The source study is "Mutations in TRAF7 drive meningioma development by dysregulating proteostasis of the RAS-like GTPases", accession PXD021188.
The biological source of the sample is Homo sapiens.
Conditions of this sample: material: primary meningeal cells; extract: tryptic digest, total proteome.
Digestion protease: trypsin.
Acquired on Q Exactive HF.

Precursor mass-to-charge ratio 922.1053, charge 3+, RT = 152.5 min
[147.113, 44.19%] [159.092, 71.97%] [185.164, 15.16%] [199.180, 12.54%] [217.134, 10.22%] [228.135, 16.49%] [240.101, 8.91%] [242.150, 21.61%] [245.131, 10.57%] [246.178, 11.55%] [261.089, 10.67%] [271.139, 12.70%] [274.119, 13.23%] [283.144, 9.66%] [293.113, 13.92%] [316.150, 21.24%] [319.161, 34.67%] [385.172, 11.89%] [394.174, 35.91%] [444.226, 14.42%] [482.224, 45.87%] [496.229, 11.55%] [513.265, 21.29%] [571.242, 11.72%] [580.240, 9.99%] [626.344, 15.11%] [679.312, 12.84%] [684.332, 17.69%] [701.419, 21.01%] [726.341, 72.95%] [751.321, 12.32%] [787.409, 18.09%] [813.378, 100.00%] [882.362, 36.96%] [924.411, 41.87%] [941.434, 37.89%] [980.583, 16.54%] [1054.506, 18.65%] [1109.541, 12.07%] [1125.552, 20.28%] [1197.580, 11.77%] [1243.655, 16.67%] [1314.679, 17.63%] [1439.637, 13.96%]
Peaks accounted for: 147.113 y1; 159.092 imm(W); 242.150 LQ internal; 261.089 EM internal; 274.119 WS internal; 293.113 YE internal; 316.150 b3; 319.161 y3; 444.226 WSLG internal; 482.224 y4; 571.242 b5-H2O; 580.240 PFYGD internal; 684.332 b6-H2O; 726.341 y6; 813.378 y7; 924.411 y8-NH3; 941.434 y8; 1054.506 y9; 1125.552 y10; 1439.637 y13-NH3
Match: SDIWSLGC(cam)LLYEMAALQSPFYGDK
Certainty: 90%
Chemical formula: C126H186N28O38S2 | Monoisotopic mass: 2763.2924 Da | Mass error: +0.6 ppm | Matched intensity: 63% | Bonds covered: 9 of 23 | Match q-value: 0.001